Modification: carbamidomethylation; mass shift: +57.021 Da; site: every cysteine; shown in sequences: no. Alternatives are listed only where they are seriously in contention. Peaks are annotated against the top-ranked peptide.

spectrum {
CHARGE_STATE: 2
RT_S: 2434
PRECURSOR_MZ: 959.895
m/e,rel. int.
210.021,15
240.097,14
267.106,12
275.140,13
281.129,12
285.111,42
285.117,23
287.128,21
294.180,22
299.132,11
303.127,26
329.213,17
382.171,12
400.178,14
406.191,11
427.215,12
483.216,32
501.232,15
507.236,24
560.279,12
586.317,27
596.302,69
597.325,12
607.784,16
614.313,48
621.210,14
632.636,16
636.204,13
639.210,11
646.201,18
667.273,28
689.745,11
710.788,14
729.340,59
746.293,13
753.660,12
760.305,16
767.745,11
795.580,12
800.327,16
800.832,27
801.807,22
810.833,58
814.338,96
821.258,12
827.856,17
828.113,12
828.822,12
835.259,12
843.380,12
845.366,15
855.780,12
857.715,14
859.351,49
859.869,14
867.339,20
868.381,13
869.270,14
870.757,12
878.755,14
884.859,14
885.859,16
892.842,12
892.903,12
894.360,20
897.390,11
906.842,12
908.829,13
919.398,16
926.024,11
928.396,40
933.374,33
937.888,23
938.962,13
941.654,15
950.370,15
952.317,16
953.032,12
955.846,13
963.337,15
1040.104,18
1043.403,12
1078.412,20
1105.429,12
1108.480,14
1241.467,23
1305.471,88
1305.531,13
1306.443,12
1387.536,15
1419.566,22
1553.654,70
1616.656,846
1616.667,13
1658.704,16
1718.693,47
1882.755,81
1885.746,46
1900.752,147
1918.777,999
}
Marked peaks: 285.117 is b4-H2O; 303.127 is b4; 382.171 is b5-H2O; 400.178 is b5; 406.191 is y4; 427.215 is internal-PTID; 483.216 is b6-H2O; 501.232 is b6; 507.236 is y5; 586.317 is a7; 596.302 is b7-H2O; 614.313 is b7; 667.273 is y6; 729.340 is b8; 760.305 is y13^2; 800.327 is y14-NH3^2; 800.832 is y14-NH3^2 isotope; 814.338 is y7; 859.351 is y15^2; 894.360 is y16-NH3^2; 1105.429 is b11; 1241.467 is y11-CH4SO; 1305.471 is y11; 1616.656 is y14; 1918.777 is prec
Assignment: GGSTPTIDDNM[+15.9949]FCTGDSK, confident, 99%
Calculated monoisotopic mass: 1917.7721 Da; Cleavages seen: 10 of 17; Order not shown by the fragments: G1-S3, D9-M11, G15-K18

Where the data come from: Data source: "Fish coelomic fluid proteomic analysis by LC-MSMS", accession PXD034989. Proteolytic enzyme: trypsin. Instrument used: timsTOF Pro.